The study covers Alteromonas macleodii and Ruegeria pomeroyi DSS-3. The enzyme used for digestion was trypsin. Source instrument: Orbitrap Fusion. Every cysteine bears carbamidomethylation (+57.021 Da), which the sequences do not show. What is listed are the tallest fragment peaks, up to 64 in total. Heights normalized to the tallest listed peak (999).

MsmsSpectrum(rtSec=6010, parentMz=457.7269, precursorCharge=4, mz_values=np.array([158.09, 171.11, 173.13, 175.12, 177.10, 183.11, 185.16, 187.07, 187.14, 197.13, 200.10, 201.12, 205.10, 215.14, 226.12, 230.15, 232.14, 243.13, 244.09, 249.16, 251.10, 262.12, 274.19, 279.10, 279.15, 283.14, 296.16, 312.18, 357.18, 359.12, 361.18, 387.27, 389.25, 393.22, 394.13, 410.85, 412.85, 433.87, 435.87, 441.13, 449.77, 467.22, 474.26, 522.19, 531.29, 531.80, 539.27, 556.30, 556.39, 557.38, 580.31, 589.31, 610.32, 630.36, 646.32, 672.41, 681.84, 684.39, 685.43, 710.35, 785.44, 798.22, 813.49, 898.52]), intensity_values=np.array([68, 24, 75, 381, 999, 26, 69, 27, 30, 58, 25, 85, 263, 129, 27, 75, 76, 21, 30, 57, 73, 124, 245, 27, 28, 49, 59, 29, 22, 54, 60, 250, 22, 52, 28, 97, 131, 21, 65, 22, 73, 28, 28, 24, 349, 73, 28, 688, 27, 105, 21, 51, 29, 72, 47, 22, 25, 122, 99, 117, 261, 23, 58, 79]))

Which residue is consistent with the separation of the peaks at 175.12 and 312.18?
The residue matching the gap of 137.06 is histidine (H), residue mass 137.06.

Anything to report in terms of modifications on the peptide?
No reportable modification.

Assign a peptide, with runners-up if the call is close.
GFGFGADDYLTKPFHR
Estimated confidence: 99%
Other possibilities: nothing close

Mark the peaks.
y1-NH3+ at 158.09; y1+ at 175.12; a2+ at 177.10; int AD at 187.07; int LT-CO at 187.14; int LT-H2O at 197.13; b2+ at 205.10; int LT at 215.14; int TK at 230.15; int GAD at 244.09; int DY-CO at 251.10; b3+ at 262.12; int DY at 279.10; y2+ at 312.18; int GADD at 359.12; y6++ at 393.22; int DDY at 394.13; y7++ at 449.77; y4-NH3+ at 539.27; y4+ at 556.30; y10++ at 646.32; y11++ at 681.84; y5+ at 684.39; y12++ at 710.35; y6+ at 785.44; y7+ at 898.52

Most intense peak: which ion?
The ion a2+ accounts for m/z 177.10: the first 2 residues (GF), charge 1+, minus CO.